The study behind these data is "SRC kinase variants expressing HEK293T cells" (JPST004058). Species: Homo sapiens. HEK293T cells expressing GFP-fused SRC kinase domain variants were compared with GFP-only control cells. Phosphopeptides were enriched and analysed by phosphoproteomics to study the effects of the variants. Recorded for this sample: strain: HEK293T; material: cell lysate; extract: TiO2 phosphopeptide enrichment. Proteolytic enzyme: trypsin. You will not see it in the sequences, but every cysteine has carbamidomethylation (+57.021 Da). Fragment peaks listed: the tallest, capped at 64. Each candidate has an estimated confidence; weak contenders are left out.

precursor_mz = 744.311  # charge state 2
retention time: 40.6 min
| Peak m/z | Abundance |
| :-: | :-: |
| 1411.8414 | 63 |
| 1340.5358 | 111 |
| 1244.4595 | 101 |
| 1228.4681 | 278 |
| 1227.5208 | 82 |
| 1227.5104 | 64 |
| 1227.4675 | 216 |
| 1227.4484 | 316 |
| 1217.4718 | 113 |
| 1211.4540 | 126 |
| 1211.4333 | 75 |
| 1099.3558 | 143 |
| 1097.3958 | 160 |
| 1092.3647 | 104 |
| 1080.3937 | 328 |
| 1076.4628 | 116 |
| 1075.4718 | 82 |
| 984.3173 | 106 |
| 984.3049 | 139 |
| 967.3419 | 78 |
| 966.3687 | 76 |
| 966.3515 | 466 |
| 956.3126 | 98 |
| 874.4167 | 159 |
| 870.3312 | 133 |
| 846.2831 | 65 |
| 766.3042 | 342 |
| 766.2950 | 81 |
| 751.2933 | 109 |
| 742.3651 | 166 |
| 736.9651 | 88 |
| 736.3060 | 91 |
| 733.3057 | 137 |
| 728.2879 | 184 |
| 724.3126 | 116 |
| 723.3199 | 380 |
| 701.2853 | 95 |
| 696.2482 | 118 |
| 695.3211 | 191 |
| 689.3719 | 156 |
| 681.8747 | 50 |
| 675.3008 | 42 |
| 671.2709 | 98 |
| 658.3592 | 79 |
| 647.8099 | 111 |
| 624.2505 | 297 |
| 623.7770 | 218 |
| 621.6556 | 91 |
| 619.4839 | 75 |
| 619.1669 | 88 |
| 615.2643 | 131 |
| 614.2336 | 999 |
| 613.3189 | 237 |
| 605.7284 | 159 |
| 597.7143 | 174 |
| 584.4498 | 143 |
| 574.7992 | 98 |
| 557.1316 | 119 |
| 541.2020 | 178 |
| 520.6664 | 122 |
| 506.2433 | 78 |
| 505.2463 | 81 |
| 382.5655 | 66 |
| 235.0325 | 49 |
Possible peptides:
1) FIFNY[Phospho]VY[Phospho]HPK (secure, 99%)
Modifications: phosphorylation on Y5 and phosphorylation on Y7 | Chemical formula: C68H92N14O20P2 | Theoretical neutral mass: 1486.6088 Da | Matched intensity: 40% | Bond coverage: 7 of 9 | Measured neutral mass: 1486.607 Da | Order not fixed by the main ion series: Y7-H8, P9-K10
Interpreted peaks: b4-NH3 at 505.2463; y8-NH3^2 at 605.7284; y8^2 at 614.2336; y4 at 624.2505; precursor-H3PO4^2 at 695.3211; y5 at 723.3199; y6 at 966.3515; y7 at 1080.3937; b8-NH3 at 1227.4484; y8 at 1227.4675; y8 iso1 at 1228.4681; b8 at 1244.4595; y9 at 1340.5358